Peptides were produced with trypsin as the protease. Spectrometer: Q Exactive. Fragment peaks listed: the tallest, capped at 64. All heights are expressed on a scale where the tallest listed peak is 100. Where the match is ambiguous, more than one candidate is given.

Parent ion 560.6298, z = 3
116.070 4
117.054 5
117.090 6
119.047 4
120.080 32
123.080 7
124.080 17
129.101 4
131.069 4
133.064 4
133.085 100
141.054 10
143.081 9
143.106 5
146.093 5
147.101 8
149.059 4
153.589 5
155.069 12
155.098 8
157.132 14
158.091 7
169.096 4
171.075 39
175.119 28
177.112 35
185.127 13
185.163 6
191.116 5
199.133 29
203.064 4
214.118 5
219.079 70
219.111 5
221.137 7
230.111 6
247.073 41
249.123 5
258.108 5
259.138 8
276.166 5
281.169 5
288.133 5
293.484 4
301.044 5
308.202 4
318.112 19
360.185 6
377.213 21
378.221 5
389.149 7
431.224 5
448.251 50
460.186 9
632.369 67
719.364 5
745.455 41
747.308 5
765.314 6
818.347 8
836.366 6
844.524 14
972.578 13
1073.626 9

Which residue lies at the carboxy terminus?
Arginine (R).

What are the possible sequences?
{"DMAAAFTGAVLALATTR": "confident, 99%"}

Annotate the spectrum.
219.079: a2 | 632.369: y6 | 448.251: y4 | 745.455: y7 | 247.073: b2 | 120.080: Imm-F | 175.119: y1 | 377.213: y3 | 318.112: b3 | 844.524: y8 | 157.132: int LA-CO | 972.578: y10 | 185.127: int LA | 460.186: b5 | 143.081: int AA | 1073.626: y11 | 818.347: b9-H2O | 259.138: y2-NH3 | 158.091: y1-NH3 | 389.149: b4 | 230.111: int TGA | 836.366: b9 | 360.185: y3-NH3 | 765.314: b8 | 214.118: int AAA | 276.166: y2 | 219.111: int AF | 281.169: y5^2 | 747.308: b8-H2O | 191.116: int AF-CO | 431.224: y4-NH3 | 249.123: int FT